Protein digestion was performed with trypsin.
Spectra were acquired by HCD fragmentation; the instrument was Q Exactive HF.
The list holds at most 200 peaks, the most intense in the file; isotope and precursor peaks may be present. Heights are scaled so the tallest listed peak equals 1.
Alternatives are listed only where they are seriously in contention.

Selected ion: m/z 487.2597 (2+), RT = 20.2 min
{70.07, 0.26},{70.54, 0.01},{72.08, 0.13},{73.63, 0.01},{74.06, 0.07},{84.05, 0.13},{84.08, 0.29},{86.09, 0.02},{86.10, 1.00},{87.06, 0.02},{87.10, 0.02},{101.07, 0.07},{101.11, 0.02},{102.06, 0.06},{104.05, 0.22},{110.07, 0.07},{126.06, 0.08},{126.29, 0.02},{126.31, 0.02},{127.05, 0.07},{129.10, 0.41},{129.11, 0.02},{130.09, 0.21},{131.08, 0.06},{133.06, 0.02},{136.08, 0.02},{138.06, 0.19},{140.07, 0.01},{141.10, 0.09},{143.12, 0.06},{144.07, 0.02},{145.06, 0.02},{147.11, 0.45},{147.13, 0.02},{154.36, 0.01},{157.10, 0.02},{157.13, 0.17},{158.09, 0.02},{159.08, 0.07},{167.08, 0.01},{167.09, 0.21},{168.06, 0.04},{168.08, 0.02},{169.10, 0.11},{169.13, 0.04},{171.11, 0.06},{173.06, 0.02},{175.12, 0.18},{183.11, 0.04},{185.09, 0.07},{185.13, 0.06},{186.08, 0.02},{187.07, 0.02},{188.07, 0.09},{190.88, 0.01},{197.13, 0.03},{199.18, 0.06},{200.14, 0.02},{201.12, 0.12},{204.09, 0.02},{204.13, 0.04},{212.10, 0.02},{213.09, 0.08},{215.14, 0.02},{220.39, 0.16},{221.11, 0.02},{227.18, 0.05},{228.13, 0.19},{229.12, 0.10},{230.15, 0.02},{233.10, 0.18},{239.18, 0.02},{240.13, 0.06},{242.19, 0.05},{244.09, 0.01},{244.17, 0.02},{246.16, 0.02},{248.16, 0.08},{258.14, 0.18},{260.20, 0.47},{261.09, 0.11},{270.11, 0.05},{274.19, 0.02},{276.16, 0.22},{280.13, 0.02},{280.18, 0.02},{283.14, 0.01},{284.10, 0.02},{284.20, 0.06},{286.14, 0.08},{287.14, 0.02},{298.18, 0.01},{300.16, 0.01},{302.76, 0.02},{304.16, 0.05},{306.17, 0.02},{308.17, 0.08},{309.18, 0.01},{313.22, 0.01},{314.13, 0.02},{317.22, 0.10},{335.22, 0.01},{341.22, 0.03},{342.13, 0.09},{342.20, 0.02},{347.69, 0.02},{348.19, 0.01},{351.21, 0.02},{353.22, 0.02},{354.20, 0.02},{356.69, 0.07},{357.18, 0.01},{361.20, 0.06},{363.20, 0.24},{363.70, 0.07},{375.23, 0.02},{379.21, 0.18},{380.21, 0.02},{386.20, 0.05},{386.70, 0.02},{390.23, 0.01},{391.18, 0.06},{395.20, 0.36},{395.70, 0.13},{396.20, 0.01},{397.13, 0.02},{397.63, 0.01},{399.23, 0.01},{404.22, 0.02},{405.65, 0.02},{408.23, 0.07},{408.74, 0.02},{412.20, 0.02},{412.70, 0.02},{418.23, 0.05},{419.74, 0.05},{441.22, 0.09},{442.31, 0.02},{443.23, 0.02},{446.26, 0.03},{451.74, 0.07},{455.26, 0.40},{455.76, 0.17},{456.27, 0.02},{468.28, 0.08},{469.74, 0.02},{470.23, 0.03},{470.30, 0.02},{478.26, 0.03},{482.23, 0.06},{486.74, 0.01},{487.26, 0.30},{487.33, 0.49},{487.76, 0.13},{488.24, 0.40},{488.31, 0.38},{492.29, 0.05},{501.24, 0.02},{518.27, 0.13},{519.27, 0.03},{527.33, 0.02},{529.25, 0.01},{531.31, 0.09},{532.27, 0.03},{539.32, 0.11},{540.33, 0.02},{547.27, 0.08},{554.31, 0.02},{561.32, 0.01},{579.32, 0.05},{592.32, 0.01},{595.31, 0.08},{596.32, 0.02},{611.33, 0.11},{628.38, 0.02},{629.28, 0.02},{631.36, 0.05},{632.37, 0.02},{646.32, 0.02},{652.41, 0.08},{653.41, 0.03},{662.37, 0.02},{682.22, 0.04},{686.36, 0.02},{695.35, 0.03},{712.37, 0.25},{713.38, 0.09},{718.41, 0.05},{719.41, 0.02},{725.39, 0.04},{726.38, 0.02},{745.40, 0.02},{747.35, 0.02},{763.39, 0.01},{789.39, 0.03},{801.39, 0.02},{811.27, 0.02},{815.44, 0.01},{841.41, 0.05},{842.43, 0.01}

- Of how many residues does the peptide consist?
  Number of residues: 8.

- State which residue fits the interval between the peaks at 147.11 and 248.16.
  The gap comes to 101.05. The residue that fits is threonine (T), residue mass 101.05.

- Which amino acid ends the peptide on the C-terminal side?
  K, that is, lysine.

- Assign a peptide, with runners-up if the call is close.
  #1 ALH(+57.02)LSM(+15.99)TK - high, 90%

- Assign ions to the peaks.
  147.11: y1; 248.16: y2; 395.20: y3; 482.23: y4; 595.31: y5; 789.39: y6; 451.74: y7 2+; 185.13: b2; 379.21: b3; 492.29: b4; 579.32: b5; 129.10: y1-H2O; 130.09: y1-NH3; 230.15: y2-H2O; 418.23: y4-CH4SO; 531.31: y5-CH4SO; 725.39: y6-CH4SO; 386.20: y6-H2O 2+; 419.74: y7-CH4SO 2+; 443.23: y7-NH3 2+; 361.20: b3-H2O; 561.32: b5-H2O; 157.13: a2; 351.21: a3; 455.26: p-CH4SO 2+; 478.26: p-H2O 2+; 487.26: p 2+; 74.06: imm T; 84.08: imm K-NH3; 86.10: imm L/I; 101.11: imm K; 104.05: imm M; 110.07: imm H; 87.10: imm L/I M+1; 380.21: b3 M+1; 386.70: y6-H2O 2+ M+1; 396.20: y3 M+1; 455.76: p-CH4SO 2+ M+1; 456.27: p-CH4SO 2+ M+2; 487.76: p 2+ M+1; 596.32: y5 M+1